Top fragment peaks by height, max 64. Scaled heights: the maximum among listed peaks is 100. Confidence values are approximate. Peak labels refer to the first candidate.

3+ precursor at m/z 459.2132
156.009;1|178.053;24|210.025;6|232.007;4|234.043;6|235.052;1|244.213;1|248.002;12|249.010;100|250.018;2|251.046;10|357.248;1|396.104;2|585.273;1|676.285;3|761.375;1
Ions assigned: nothing assigned
Potential peptides:
- MWGLAEFHC[Carbamidomethyl]PK, tentative

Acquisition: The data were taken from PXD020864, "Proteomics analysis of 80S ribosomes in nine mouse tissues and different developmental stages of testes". Taxonomy: Mus musculus. The sample: material: brain; time: adult; extract: 80S ribosome (monosome) proteins. Proteolysis: trypsin. Instrument used: Orbitrap Fusion Lumos. Fragmentation used: HCD.